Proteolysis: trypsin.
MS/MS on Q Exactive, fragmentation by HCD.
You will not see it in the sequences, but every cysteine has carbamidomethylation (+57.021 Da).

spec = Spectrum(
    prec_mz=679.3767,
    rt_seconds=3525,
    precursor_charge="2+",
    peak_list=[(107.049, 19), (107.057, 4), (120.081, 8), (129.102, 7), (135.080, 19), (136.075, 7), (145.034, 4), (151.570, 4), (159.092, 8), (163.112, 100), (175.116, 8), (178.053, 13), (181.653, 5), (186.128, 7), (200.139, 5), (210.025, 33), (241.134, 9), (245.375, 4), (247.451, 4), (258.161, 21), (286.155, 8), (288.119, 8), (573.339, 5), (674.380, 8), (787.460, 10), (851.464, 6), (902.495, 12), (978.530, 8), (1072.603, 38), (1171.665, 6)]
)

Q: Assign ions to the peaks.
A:
  175.12 y1 +R
  573.34 y5
  674.38 y6 +T
  787.46 y7 +L
  902.50 y8 +D
  1072.60 y10 +GL
  1171.67 y11 +V
  286.16 b2 +WV
  258.16 a2
  288.12 int(TEG)
  159.09 imm W

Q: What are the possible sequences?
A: WVGLDLTEGVLR
Match probability: 99%

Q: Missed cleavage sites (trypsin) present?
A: No, none.

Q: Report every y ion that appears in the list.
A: y1, y5, y6, y7, y8, y10 and y11.

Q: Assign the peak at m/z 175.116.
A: m/z 175.116, ion y1, the last residue (R), charge 1+.

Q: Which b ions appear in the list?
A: b2.